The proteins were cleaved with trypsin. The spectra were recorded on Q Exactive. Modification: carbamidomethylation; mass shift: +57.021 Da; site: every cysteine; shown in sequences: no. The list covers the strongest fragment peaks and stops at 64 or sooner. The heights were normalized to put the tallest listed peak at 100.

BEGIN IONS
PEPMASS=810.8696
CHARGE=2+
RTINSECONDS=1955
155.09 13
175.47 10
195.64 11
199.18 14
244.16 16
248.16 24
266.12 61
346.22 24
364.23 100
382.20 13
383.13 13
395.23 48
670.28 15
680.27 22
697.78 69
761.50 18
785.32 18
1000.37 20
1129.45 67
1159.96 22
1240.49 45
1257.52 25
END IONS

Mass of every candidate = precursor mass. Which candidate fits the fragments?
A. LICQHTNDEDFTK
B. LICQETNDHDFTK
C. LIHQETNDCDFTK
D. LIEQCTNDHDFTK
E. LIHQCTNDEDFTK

Selected: C, LIHQETNDCDFTK.

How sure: firm
Matched peaks:
m/z 248.16: y2+
m/z 395.23: y3+
m/z 670.28: y5+
m/z 785.32: y6+
m/z 1129.45: y9+
m/z 1257.52: y10+
m/z 697.78: y11++
m/z 364.23: b3+
m/z 1240.49: y10-NH3+
m/z 346.22: b3-H2O+
m/z 199.18: a2+
m/z 266.12: internal-HQ